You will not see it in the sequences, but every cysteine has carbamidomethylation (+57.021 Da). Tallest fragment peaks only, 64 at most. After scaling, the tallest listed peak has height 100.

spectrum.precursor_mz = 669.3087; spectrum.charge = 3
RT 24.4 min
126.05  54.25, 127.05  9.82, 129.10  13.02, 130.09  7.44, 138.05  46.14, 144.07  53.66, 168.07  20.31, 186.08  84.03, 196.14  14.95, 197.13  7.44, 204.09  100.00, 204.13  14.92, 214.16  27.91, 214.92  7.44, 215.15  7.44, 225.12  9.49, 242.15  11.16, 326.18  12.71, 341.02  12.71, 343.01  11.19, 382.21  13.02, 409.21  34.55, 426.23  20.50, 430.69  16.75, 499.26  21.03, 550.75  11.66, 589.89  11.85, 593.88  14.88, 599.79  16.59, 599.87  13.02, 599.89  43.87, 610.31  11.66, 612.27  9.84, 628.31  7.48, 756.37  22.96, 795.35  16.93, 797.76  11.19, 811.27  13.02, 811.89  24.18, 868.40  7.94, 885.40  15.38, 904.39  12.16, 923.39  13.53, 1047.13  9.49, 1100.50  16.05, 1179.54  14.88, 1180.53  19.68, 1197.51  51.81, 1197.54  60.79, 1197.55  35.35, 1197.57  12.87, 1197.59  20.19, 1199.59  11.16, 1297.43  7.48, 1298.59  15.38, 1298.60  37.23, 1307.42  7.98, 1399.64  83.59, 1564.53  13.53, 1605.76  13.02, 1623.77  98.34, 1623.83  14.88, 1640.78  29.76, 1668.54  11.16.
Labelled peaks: 499.26 -> y(4), 628.31 -> y(5), 885.40 -> y(7), 1100.50 -> y(9), 550.75 -> y(9)++, 1197.55 -> y(10), 1298.60 -> y(11), 1399.64 -> y(12), 242.15 -> b(2), 756.37 -> b(7), 130.09 -> y(1)-NH3, 1179.54 -> y(10)-H2O, 1180.53 -> y(10)-NH3, 225.12 -> b(2)-NH3, 326.18 -> b(3)-NH3, 426.23 -> b(4)-H2O, 610.31 -> b(6)-H2O, 868.40 -> b(8)-NH3, 214.16 -> a(2), 138.05 -> HexNAc fragment oxonium, 144.07 -> HexNAc fragment oxonium, 168.07 -> HexNAc-2H2O oxonium, 186.08 -> HexNAc-H2O oxonium, 204.09 -> HexNAc oxonium, 1640.78 -> Y0
Best match: QITTPSQEQEHSQK, carrying O-linked sugar of composition HexNAc1Hex1 (+365.132 Da) at an undetermined site (strong, 90%)

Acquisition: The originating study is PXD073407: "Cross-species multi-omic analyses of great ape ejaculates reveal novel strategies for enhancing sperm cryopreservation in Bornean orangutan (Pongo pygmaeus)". Species listed for the study: Pan troglodytes and Pongo pygmaeus. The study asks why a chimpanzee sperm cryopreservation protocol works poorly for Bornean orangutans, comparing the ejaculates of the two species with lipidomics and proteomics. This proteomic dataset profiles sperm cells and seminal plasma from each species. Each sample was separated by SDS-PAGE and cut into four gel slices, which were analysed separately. Conditions of this sample: material: seminal plasma. The proteins had been digested by trypsin. Instrument of acquisition: Orbitrap Fusion.